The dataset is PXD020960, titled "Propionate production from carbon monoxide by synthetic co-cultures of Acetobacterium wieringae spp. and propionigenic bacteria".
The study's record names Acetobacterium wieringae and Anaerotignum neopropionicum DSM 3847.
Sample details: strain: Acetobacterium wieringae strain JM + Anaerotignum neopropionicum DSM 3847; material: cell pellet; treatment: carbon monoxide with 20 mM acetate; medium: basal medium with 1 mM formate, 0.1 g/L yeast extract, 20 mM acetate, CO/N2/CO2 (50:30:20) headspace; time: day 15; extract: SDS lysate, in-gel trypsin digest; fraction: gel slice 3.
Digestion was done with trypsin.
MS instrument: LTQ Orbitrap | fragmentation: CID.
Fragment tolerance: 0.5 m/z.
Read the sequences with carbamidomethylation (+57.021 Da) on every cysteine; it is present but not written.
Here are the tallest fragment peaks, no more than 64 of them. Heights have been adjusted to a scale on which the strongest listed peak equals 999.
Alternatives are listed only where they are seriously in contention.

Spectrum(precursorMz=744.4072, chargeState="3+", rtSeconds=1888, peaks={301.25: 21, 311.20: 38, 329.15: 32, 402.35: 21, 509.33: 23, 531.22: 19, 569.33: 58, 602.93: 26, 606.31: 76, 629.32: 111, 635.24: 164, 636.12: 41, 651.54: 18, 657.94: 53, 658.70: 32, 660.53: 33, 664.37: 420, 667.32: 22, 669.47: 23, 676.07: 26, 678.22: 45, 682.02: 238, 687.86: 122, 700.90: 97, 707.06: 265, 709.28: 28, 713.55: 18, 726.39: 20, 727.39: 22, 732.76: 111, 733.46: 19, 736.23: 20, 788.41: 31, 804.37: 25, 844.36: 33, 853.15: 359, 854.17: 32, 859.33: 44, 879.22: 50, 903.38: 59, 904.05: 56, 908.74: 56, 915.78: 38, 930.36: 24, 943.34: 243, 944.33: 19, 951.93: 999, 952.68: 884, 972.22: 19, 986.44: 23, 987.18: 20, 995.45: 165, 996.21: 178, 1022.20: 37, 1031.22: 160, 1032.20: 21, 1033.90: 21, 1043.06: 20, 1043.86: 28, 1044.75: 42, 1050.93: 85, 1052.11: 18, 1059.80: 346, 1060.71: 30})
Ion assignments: 402.35 y4+, 660.53 y6+ +EE, 788.41 y7+ +K, 1044.75 y10+ +NAA, 853.15 y16++, 951.93 y18++ +PT, 635.24 y18+++, 995.45 y19++ +S, 664.37 y19+++, 1031.22 y20++ +A, 687.86 y20+++, 1059.80 y21++ +G, 707.06 y21+++, 329.15 b4+, 1043.06 b21++, 311.20 b4-H2O+, 509.33 b6-H2O+, 606.31 b7-H2O+, 943.34 b10-H2O+ or y18-H2O++, 1050.93 y21-H2O++ or y21-NH3++
Interpretation: IGASPTPHAEILNAAKEELAAK
Chance of being right: 0.99
Mods: none | Elemental formula: C98H163N27O32 | Precursor error: +1.8 ppm | Bond coverage: 10 of 21 | Protein: Lipoprotein (CLNEO_00350, A0A136WHT5) | Residues: 49-70 | Species: Anaerotignum neopropionicum | Observed mass: 2230.200 Da